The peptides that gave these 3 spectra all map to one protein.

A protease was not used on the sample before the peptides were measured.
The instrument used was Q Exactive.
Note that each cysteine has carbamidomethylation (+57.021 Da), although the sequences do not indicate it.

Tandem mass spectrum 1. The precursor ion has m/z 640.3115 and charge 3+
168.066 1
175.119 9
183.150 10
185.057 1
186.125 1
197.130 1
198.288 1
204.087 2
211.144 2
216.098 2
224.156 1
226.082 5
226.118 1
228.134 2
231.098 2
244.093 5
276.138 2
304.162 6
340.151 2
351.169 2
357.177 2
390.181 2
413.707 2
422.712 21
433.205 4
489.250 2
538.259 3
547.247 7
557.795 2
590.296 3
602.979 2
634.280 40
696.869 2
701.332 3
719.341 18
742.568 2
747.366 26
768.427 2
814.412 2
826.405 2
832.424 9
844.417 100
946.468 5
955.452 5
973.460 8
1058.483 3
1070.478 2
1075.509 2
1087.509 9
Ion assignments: {"175.119": "y1 +R", "304.162": "y2 +E", "433.205": "y3 +E", "547.247": "y4 +N", "634.280": "y5 +S", "747.366": "y6 +L", "844.417": "y7 +P", "422.712": "y7²⁺", "973.460": "y8 +E", "1087.509": "y9 +N", "276.138": "b2 +M(ox)K", "390.181": "b3 +N", "489.250": "b4 +V", "590.296": "b5 +T", "719.341": "b6 +E", "832.424": "b7 +L", "946.468": "b8 +N", "1075.509": "b9 +E", "538.259": "b9²⁺", "826.405": "y7-H2O", "413.707": "y7-H2O²⁺", "955.452": "y8-H2O", "1070.478": "y9-NH3", "701.332": "b6-H2O", "351.169": "b6-H2O²⁺", "768.427": "b7-CH4SO", "814.412": "b7-H2O", "1058.483": "b9-NH3", "183.150": "internal-PL-CO", "211.144": "internal-PL", "216.098": "internal-NE-CO", "226.082": "internal-NE-H2O", "228.134": "internal-LN", "231.098": "internal-TE", "244.093": "internal-NE", "357.177": "internal-ELN"}
Top hit: M(ox)KNVTELNEPLSNEER
Assignment confidence: firm

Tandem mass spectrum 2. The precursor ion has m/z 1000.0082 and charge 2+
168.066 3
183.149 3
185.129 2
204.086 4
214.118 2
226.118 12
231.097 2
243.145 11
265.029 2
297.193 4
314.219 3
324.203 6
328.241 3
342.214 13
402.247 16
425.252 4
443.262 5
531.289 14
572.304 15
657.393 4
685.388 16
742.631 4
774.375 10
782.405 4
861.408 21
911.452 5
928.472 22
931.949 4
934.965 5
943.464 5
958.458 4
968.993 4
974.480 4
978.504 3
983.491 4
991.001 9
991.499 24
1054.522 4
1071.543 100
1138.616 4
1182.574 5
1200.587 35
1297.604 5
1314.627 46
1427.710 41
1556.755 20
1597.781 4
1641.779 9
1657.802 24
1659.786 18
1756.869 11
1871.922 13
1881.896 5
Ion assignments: {"402.247": "y3 +RNL", "531.289": "y4 +E", "774.375": "y6 +NE", "861.408": "y7 +S", "1071.543": "y9 +PL", "1200.587": "y10 +E", "1314.627": "y11 +N", "1427.710": "y12 +L", "1556.755": "y13 +E", "1657.802": "y14 +T", "1756.869": "y15 +V", "243.145": "b2 +KN", "342.214": "b3 +V", "443.262": "b4 +T", "572.304": "b5 +E", "685.388": "b6 +L", "928.472": "b8 +NE", "1138.616": "b10 +PL", "1597.781": "b14", "1054.522": "y9-NH3", "1182.574": "y10-H2O", "1297.604": "y11-NH3", "226.118": "b2-NH3", "324.203": "b3-H2O", "425.252": "b4-H2O", "782.405": "b7-NH3", "911.452": "b8-NH3", "314.219": "a3", "657.393": "a6", "991.001": "p-H2O²⁺", "991.499": "p-NH3²⁺", "214.118": "internal-NV", "231.097": "internal-TE"}
Top hit: KNVTELNEPLSNEERNL
Assignment confidence: firm

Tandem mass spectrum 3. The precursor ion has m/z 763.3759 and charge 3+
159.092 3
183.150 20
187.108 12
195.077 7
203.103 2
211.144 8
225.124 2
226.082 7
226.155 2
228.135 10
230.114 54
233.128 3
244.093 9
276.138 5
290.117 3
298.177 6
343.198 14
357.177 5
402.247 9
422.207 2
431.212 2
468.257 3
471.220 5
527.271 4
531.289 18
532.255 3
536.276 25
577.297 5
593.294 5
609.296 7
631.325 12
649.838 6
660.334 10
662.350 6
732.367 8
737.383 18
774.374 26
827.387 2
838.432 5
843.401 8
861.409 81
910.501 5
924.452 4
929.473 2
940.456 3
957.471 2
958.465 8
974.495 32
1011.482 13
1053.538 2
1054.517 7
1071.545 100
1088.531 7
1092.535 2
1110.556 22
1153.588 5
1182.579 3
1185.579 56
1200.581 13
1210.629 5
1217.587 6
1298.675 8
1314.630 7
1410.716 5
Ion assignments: {"402.247": "y3 +RNL", "531.289": "y4 +E", "660.334": "y5 +E", "774.374": "y6 +N", "1071.545": "y9 +PLS", "536.276": "y9²⁺", "1200.581": "y10 +E", "290.117": "b3 +AAM(ox)", "532.255": "b5 +KN", "631.325": "b6 +V", "732.367": "b7 +T", "861.409": "b8 +E", "431.212": "b8²⁺", "974.495": "b9 +L", "1088.531": "b10 +N", "1217.587": "b11 +E", "609.296": "b11²⁺", "1314.630": "b12 +P", "228.135": "y2-H2O", "1053.538": "y9-H2O", "1054.517": "y9-NH3", "527.271": "y9-H2O²⁺", "1182.579": "y10-H2O", "468.257": "b5-CH4SO", "843.401": "b8-H2O", "422.207": "b8-H2O²⁺", "910.501": "b9-CH4SO", "957.471": "b9-NH3", "1153.588": "b11-CH4SO", "183.150": "internal-PL-CO", "211.144": "internal-PL", "226.082": "internal-NE-H2O", "244.093": "internal-NE", "276.138": "internal-M(ox)K", "298.177": "internal-PLS", "357.177": "internal-ELN"}
Top hit: AAM(ox)KNVTELNEPLSNEERNL
Assignment confidence: firm

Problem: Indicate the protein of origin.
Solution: 14-3-3 protein gamma (Ywhag, P61982, Mus musculus).

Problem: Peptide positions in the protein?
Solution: AAMKNVTELNEPLSNEERNL (25-44), MKNVTELNEPLSNEER (27-42), KNVTELNEPLSNEERNL (28-44).

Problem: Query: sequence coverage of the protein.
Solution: 8% of the protein: 20 of 247 residues.